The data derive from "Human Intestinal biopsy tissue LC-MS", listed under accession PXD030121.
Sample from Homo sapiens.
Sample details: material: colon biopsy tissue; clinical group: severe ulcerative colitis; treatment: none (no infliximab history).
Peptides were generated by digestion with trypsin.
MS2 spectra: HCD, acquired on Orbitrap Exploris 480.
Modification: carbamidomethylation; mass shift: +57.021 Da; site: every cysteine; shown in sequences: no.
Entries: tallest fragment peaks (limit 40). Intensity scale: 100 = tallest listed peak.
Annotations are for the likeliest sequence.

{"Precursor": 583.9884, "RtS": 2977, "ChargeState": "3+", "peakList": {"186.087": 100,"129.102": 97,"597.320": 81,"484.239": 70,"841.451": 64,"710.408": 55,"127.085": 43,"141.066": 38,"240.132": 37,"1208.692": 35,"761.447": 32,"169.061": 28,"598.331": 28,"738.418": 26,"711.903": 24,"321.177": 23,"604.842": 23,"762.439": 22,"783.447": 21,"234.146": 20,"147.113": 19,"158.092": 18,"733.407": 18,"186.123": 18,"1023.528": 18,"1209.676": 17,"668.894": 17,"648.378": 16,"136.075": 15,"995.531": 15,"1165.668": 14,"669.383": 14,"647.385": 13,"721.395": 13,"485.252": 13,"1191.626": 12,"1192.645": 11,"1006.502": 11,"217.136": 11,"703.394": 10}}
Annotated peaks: y(1) = 147.113; y(2) = 234.146; y(3) = 321.177; y(4) = 484.239; y(5) = 597.320; y(6) = 710.408; y(7) = 841.451; y(10) = 1208.692; y(10)²⁺ = 604.842; y(11)²⁺ = 668.894; y(12)²⁺ = 733.407; b(2) = 186.087; b(7) = 738.418; y(1)-H2O = 129.102; y(8)-NH3 = 995.531; y(10)-NH3 = 1191.626; b(2)-NH3 = 169.061; b(7)-NH3 = 721.395; b(9)-NH3 = 1023.528; a(2) = 158.092; immonium Y = 136.075
Possible identities: {"ANVEKPVK(carb)MLIYSSK": "85%", "something else": "15%"}
Modifications: carbamylation on K8 | Elemental formula: C78H132N20O23S | Explained intensity: 66% | Bonds covered: 12 of 14 | Protein match: Golgi reassembly-stacking protein 2 (GORASP2, Q9H8Y8) | Protein's organism: Homo sapiens | Neutral mass: 1748.943 Da | Order not shown by the fragments: A1-N2, P6-V7